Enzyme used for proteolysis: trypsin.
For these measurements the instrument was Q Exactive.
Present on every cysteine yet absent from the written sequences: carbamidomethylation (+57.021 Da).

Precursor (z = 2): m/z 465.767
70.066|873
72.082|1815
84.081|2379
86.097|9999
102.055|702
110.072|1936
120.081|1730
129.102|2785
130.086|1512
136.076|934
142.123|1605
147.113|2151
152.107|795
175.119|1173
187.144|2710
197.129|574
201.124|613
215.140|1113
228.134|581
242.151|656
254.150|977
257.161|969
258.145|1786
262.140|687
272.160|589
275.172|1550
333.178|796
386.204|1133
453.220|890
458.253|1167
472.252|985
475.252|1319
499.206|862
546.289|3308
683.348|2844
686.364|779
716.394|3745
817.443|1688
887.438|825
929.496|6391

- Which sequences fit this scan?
  LTGLAAEQK 99%

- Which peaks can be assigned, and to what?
  y1 147.113
y2 275.172
y4 475.252
y5 546.289
y7 716.394
y8 817.443
b2 215.140
b3 272.160
y1-H2O 129.102
y1-NH3 130.086
y2-H2O 257.161
y2-NH3 258.145
y3-H2O 386.204
b2-H2O 197.129
b3-H2O 254.150
a2 187.144
int. GLA 242.151
K-NH3 immonium 84.081
L/I immonium 86.097
E immonium 102.055